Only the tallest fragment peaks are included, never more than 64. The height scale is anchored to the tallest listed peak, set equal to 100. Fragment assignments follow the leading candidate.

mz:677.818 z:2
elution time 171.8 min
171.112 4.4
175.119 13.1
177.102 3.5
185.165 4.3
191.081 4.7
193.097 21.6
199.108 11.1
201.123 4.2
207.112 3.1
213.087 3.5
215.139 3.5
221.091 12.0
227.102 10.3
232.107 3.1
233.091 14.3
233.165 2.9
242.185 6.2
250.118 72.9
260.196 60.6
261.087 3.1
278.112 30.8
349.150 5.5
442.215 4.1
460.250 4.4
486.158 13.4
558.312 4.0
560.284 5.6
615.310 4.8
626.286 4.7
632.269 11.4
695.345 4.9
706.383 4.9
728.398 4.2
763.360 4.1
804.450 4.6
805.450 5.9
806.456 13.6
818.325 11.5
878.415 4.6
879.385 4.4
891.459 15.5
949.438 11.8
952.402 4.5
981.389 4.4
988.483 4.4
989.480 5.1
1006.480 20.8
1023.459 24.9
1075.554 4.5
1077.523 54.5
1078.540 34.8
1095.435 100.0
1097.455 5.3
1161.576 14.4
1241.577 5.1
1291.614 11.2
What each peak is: 260.196 y2 +LK, 615.310 y5 +FAD(+21.98), 728.398 y6 +L, 891.459 y7 +Y, 1006.480 y8 +D, 1077.523 y9 +A, 278.112 b2 +NY, 349.150 b3 +A, 1095.435 b9, 242.185 y2-H2O, 988.483 y8-H2O, 261.087 b2-NH3, 250.118 a2, 989.480 y8-H2O 13C
Call: NYADYLFADLK + a sodium ion in place of a proton (+21.982 Da) (site open)
Probability correct: 90%
Species: Pseudomonas aeruginosa

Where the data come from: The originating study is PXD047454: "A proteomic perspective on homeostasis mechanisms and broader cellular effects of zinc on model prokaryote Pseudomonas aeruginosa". The sample originates from Pseudomonas aeruginosa PAO1. The sample: material: cells; medium: M9 minimal medium; time: 16 h (mid-log phase). For digestion, trypsin was used. Recorded on Q Exactive.